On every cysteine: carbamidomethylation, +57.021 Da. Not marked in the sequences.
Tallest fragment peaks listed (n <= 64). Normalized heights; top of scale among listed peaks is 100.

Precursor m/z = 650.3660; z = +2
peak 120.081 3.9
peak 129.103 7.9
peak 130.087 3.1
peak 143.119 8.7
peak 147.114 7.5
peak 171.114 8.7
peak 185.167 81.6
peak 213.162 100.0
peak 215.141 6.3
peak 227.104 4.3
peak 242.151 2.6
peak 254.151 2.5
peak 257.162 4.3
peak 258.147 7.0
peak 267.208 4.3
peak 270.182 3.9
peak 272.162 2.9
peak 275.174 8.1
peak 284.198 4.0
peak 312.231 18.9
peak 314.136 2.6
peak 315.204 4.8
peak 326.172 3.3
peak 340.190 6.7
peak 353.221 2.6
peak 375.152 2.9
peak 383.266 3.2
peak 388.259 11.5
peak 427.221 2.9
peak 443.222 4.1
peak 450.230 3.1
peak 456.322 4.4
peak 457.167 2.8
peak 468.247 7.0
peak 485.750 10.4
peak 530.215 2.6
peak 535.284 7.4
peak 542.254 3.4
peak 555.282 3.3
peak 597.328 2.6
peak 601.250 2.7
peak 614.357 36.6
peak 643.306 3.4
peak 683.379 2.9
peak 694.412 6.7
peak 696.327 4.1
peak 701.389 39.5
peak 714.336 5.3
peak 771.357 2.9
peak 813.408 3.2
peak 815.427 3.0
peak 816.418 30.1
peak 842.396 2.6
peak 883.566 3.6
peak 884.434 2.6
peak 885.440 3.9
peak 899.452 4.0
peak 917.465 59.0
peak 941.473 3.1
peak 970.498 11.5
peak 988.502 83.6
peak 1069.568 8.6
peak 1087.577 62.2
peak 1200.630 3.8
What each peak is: [(129.103, "y1-H2O"), (130.087, "y1-NH3"), (143.119, "internal VA-CO"), (147.114, "y1"), (171.114, "internal VA"), (185.167, "a2"), (213.162, "b2"), (227.104, "internal PE"), (242.151, "internal LQ"), (254.151, "internal VAT-H2O"), (257.162, "y2-H2O"), (258.147, "y2-NH3"), (272.162, "internal VAT"), (275.174, "y2"), (284.198, "internal LVA"), (312.231, "b3"), (314.136, "internal SPE"), (340.190, "internal PEL"), (375.152, "internal ATDS"), (383.266, "b4"), (388.259, "y3"), (427.221, "internal SPEL"), (450.230, "y8-H2O++"), (468.247, "internal PELQ"), (485.750, "y9-H2O++"), (535.284, "y10-H2O++"), (597.328, "y5-NH3"), (614.357, "y5"), (683.379, "y6-H2O"), (701.389, "y6"), (816.418, "y7"), (899.452, "y8-H2O"), (917.465, "y8"), (970.498, "y9-H2O"), (988.502, "y9"), (1069.568, "y10-H2O"), (1087.577, "y10")]
Top hit: VLVATDSPELQK
P(correct): 99%
Mods: none
Elemental formula: C57H98N14O20
Calculated monoisotopic mass: 1298.7082 Da
Bond coverage: 9 of 11
Order not fixed by the main ion series: V1-L2, P8-E9

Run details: Digested with trypsin. Fragmentation: HCD; instrument: Orbitrap Fusion Lumos.